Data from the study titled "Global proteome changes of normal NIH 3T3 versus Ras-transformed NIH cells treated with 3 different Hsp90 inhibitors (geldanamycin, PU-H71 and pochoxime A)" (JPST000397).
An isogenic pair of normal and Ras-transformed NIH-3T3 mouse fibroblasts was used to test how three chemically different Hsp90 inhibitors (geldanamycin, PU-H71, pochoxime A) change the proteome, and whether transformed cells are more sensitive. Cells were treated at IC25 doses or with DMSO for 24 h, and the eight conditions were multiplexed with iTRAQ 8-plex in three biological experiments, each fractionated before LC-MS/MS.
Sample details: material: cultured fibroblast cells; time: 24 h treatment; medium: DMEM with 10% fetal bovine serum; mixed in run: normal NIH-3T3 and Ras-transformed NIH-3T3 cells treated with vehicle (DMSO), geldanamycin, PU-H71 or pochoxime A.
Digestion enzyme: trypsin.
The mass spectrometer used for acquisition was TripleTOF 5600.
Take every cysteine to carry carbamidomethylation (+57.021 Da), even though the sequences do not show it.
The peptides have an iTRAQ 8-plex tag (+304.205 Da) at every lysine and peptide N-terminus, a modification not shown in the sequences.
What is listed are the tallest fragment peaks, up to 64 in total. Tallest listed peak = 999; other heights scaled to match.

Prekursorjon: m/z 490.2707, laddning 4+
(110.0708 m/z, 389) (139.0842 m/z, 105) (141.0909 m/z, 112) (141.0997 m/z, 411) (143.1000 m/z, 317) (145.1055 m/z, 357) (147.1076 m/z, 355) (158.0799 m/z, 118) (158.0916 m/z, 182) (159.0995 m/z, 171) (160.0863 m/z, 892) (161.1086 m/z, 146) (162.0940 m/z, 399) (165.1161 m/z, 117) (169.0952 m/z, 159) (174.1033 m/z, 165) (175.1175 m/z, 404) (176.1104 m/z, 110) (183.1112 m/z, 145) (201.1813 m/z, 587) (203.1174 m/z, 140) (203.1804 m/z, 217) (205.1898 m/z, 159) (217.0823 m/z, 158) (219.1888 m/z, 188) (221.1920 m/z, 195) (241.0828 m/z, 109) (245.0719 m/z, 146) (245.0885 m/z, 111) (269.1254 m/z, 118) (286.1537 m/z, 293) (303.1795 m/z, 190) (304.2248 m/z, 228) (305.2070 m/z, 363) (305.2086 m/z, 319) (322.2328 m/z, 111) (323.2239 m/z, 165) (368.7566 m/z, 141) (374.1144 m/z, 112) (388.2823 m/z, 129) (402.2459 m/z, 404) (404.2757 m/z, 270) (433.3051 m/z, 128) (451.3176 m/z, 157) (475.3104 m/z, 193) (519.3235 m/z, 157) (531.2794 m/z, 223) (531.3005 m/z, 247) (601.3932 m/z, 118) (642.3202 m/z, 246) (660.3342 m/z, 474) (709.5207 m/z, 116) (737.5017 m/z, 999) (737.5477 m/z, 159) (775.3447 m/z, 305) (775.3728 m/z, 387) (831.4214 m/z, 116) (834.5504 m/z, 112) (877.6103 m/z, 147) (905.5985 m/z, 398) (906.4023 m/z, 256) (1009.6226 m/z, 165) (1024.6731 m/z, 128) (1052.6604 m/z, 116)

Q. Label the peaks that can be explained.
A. 158.0916 (y1-17) | 175.1175 (y1) | 286.1537 (y2-17) | 303.1795 (y2) | 305.2086 (tag ion) | 374.1144 (internal DEE) | 402.2459 (y3) | 531.2794 (y4) | 642.3202 (y5-18) | 660.3342 (y5) | 709.5207 (a1) | 737.5017 (b1) | 775.3447 (y6) | 834.5504 (b2) | 877.6103 (a3) | 905.5985 (b3) | 906.4023 (y7) | 1024.6731 (a4) | 1052.6604 (b4)

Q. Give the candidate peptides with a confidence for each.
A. KPAFMDEEVQR 0.99

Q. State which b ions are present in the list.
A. b1, b2, b3 and b4.